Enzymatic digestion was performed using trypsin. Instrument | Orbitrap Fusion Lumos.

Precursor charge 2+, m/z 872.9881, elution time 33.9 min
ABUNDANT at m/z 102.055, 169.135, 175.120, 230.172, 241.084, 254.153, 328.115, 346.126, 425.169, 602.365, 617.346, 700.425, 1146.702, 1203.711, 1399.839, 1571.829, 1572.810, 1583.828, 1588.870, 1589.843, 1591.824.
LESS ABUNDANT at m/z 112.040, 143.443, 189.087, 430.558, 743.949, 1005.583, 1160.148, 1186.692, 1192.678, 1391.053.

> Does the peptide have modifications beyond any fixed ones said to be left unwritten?
Yes, this peptide carries acetylation on the N-terminus and a TMTpro tag on K8.

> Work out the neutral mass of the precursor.
A neutral mass of 1743.962 Da follows from (m/z − 1.00728) × 2.

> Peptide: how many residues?
13 amino acid residues.

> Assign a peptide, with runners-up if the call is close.
(+42.01)-SESPVGPK(+304.21)PTMLR
Assignment confidence: very high, 99%

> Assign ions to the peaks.
1203.711 is y(8) | 241.084 is b(2)-H2O | 700.425 is y(10)++ | 617.346 is y(5) | 328.115 is b(3)-H2O | 602.365 is y(8)++ | 1146.702 is y(7) | 1399.839 is y(10) | 175.120 is y(1) | 346.126 is b(3) | 102.055 is a(1) | 425.169 is b(4)-H2O | 254.153 is int. PVG | 1186.692 is y(8)-NH3 | 743.949 is y(11)++

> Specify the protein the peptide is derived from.
Tensin-3 (Tns3, Q5SSZ5), residues 892 to 904.

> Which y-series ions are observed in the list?
y1, y5, y7, y8, y10 and y11.